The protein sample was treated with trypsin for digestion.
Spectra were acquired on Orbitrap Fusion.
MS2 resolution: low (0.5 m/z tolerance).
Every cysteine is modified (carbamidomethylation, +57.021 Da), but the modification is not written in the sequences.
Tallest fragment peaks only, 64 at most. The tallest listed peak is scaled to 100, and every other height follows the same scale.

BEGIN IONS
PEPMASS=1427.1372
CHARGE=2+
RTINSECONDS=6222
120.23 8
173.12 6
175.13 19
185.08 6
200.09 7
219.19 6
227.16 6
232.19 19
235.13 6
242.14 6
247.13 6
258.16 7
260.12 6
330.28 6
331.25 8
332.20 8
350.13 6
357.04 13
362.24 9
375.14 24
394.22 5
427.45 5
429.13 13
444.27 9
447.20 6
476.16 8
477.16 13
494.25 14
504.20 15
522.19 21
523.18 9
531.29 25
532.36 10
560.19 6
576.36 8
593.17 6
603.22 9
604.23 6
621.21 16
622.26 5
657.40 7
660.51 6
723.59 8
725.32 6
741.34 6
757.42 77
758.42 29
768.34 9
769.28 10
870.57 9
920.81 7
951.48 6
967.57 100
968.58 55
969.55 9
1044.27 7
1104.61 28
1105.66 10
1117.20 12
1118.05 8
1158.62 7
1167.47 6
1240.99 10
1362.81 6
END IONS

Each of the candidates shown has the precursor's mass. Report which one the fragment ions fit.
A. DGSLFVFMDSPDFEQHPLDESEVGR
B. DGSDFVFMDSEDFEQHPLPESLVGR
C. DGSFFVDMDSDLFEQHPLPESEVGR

Choice B (DGSDFVFMDSEDFEQHPLPESLVGR). Matched b and y fragment ions: 9 for A, 18 for B and 7 for C.

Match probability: 0.99
Assigned peaks: y1 +R 175.13, y2 +G 232.19, y3 +V 331.25, y4 +L 444.27, y5 +S 531.29, y6 +E 660.51, y7 +P 757.42, y8 +L 870.57, y9 +P 967.57, y10 +H 1104.61, y19^2 1117.20, b2 +DG 173.12, b3 +S 260.12, b4 +D 375.14, b5 +F 522.19, b6 +V 621.21, b7 +F 768.34, b3-H2O 242.14, b4-H2O 357.04, b5-H2O 504.20, b6-H2O 603.22, a5 494.25, a6 593.17, immonium F 120.23, b5 isotope 523.18, y5 isotope 532.36, b6 isotope 622.26, y7 isotope 758.42, y9 isotope 968.58, y10 isotope 1105.66